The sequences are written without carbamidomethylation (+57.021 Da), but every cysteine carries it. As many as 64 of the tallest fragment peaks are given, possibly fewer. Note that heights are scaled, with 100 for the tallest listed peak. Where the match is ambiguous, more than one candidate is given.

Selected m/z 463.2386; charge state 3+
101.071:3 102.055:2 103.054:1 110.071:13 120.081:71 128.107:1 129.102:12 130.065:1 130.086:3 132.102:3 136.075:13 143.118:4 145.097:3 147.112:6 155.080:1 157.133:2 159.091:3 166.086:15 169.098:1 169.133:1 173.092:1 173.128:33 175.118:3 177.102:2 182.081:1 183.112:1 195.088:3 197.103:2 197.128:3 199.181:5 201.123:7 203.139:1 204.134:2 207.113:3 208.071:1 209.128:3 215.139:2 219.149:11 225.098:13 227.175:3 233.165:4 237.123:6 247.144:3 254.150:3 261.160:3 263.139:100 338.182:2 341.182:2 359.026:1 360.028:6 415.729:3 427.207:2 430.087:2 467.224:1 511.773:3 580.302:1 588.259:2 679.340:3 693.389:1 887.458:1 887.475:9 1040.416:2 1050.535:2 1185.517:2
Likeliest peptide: SHIEIIHGYATF
Match probability: 95%
Competing matches: none
PTMs: none | Molecular formula: C65H94N16O18 | Bonds covered: 9 of 11 | Protein: Glutathione reductase, mitochondrial (Gsr, P47791) | Protein positions: 143-154 | Species: Mus musculus | Neutral mass: 1386.694 Da | Termini: one end was not made by the enzyme | Order not fixed by the main ion series: S1-H2, A10-T11
Fragment assignments: 102.055: imm E, 110.071: imm H, 120.081: imm F, 136.075: imm Y, 166.086: y1, 197.103: a2, 225.098: b2, 338.182: b3, 415.729: b7++, 467.224: b4, 580.302: b5, 693.389: b6, 887.475: b8, 1050.535: b9

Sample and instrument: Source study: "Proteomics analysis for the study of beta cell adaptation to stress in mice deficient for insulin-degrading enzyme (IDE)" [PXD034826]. Sample species: Mus musculus. Protease: trypsin. MS/MS acquired on timsTOF. Charge deconvolution was applied to those fragments whose charge was readable.